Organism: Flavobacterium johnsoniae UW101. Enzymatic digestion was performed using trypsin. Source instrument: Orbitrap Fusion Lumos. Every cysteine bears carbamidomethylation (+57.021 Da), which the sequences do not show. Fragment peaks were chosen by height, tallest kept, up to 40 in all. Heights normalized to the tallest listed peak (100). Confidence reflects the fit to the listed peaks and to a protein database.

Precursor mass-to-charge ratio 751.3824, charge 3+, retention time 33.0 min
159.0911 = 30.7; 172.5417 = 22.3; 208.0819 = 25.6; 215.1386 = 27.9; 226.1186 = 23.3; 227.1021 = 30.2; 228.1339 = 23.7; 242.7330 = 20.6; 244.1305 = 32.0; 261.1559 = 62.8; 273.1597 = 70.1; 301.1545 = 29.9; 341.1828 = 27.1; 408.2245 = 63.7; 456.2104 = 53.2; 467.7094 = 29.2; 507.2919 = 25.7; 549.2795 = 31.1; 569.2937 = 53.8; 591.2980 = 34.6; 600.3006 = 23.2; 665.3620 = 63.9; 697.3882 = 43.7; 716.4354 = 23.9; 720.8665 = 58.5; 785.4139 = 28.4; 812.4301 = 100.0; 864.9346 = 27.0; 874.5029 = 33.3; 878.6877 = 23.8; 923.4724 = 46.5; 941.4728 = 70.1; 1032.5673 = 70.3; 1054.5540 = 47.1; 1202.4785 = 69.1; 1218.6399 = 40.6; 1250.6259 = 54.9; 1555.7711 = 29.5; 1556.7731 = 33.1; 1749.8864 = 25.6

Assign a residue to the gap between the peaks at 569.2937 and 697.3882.
Here the gap is 128.0945, a match for lysine (K) with its residue mass of 128.0950.

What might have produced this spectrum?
{"PDKDLKPESSTLEFGTVFNK": 0.90}

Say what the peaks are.
int TL = 215.1386; int PE = 227.1021; y2-NH3+ = 244.1305; y2+ = 261.1559; b3+ = 341.1828; y3+ = 408.2245; b4+ = 456.2104; y4+ = 507.2919; b10++ = 549.2795; b5+ = 569.2937; y6+ = 665.3620; b6+ = 697.3882; b13++ = 720.8665; y7+ = 812.4301; y8+ = 941.4728; y9+ = 1054.5540; y14+ = 1555.7711; y14+ isotope = 1556.7731

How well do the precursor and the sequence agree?
The calculated m/z is 751.3864, so the error is -5.3 ppm.

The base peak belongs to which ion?
Assignment for m/z 812.4301: y7+, i.e. the last 7 residues (FGTVFNK), charge 1+.